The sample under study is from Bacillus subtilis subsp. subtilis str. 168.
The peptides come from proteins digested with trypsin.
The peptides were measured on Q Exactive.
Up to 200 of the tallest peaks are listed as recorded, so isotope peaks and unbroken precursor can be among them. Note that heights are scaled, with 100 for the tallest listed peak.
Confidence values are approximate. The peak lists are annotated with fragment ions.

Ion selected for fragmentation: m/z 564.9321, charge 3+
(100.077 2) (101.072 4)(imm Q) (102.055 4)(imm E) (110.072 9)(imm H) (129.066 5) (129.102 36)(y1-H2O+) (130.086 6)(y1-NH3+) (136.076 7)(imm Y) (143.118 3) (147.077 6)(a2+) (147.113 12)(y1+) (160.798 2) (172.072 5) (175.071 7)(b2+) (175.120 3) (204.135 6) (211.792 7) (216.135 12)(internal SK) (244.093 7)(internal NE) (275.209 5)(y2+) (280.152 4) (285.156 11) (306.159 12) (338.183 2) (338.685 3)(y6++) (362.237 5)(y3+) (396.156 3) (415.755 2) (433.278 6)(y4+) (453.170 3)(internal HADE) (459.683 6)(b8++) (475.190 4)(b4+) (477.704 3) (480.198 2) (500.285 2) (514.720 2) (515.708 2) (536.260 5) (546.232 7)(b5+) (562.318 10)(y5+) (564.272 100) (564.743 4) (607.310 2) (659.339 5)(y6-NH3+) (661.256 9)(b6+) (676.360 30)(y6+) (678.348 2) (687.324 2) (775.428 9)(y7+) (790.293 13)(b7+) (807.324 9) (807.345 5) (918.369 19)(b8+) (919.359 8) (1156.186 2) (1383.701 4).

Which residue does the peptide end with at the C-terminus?
The residue is lysine (K).

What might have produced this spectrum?
SSYHADEQVNEASKK
Estimated confidence: firm, 99%

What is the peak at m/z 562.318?
The peak at m/z 562.318 is y5+: the last 5 residues (EASKK), charge 1+.

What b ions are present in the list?
b2, b4, b5, b6, b7 and b8.

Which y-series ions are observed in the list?
y1, y2, y3, y4, y5, y6 and y7.

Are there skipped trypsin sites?
1 missed, following K14.